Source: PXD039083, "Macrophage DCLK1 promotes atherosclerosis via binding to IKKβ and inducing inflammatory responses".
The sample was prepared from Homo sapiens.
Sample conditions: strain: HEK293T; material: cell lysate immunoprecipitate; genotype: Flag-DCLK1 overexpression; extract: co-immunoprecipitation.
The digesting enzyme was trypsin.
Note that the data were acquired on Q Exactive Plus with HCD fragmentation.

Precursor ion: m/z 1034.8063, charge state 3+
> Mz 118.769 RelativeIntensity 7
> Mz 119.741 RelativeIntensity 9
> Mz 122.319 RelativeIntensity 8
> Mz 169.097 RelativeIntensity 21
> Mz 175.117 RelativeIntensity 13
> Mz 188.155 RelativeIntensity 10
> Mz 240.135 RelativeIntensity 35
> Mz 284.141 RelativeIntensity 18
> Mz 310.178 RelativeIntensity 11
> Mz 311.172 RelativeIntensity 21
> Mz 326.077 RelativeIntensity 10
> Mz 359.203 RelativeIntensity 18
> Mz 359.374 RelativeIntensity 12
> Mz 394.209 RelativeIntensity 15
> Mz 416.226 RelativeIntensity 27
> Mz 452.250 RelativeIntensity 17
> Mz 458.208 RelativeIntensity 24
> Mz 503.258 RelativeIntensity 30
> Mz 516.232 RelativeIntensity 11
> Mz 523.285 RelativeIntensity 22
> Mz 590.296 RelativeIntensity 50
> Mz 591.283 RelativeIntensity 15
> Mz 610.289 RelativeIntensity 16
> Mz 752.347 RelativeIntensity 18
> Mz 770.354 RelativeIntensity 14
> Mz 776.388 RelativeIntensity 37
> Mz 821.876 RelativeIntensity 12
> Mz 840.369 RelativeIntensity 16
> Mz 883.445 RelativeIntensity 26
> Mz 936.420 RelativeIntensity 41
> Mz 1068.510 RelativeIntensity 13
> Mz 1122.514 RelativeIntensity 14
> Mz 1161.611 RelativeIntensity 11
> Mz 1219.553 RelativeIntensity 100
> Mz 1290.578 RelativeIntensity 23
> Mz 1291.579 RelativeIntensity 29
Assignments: 169.097 [int PA], 175.117 [y1+], 240.135 [int PAA], 284.141 [int PW], 310.178 [b3+], 311.172 [int PAAA], 359.203 [y3+], 416.226 [y4+], 452.250 [b5+], 458.208 [int PAAAM(+15.99)], 503.258 [y5+], 523.285 [b6+], 590.296 [y6+], 610.289 [y11++], 776.388 [y8+], 936.420 [y9+], 1122.514 [y10+], 1219.553 [y11+], 1290.578 [y12+], 1291.579 [y12+ 13C]
Putative IDs:
- (+42.01)-AVPAAAM(+15.99)GPSALGQSGPGSM(+15.99)APWC(+57.02)SVSSGPSR: 0.90
PTMs: acetylation on the N-terminus, oxidation on M7, oxidation on M20 and carbamidomethylation on C24
Calculated monoisotopic mass: 3101.4005 Da
Precursor mass error: -1.1 ppm
Intensity explained: 73%
Bond coverage: 13 of 31
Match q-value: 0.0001
Species: Homo sapiens
Precursor neutral mass: 3101.397 Da
Order not fixed by the main ion series: A1-P3, M7-M20, S25-V26, P30-S31